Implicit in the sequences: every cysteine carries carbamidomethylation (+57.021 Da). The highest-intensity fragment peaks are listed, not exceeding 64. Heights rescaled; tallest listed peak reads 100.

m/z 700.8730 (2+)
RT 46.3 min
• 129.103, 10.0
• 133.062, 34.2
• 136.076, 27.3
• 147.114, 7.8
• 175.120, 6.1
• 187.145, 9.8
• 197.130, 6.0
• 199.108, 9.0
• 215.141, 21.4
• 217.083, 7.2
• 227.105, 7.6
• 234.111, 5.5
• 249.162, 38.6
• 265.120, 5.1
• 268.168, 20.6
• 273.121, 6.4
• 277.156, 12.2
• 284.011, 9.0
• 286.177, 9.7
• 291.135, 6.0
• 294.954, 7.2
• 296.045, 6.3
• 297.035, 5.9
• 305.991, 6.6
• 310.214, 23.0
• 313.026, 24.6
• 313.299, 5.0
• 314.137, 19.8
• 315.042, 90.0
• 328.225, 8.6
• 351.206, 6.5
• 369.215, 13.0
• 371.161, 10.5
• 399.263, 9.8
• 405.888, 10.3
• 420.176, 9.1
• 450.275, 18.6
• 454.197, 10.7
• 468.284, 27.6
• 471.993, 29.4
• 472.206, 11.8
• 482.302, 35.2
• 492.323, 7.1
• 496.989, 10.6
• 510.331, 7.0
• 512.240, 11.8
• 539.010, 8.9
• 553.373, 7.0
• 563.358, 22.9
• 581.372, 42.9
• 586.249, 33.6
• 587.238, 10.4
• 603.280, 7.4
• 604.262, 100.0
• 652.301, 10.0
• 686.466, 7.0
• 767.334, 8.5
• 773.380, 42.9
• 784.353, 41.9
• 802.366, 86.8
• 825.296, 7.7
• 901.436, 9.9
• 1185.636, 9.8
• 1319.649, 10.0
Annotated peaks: 133.062 [y1]; 187.145 [a2]; 197.130 [b2-H2O]; 199.108 [int. PT]; 215.141 [b2]; 217.083 [y2-NH3]; 234.111 [y2]; 268.168 [int. TLA-H2O]; 273.121 [y3-H2O]; 286.177 [int. TLA]; 291.135 [y3]; 310.214 [b3-H2O]; 314.137 [int. PSE]; 328.225 [b3]; 369.215 [int. ATVP]; 371.161 [int. PSEG]; 399.263 [b4]; 420.176 [y4]; 472.206 [int. PSEGT]; 482.302 [b5-H2O]; 512.240 [int. PTPSE]; 581.372 [b6-H2O]; 586.249 [y6-H2O]; 587.238 [y6-NH3]; 604.262 [y6]; 784.353 [y8-H2O]; 802.366 [y8]; 901.436 [y9]
Best candidate: LTLATVPTPSEGTN, probability 99%
Mods: none | Molecular formula: C60H101N15O23 | Bond coverage: 10 of 13 | Source protein: Polycomb group RING finger protein 2 (PCGF2, P35227) | Location: 236-249 | Species: Homo sapiens

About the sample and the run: Source organism: Homo sapiens. The fragments were produced by HCD.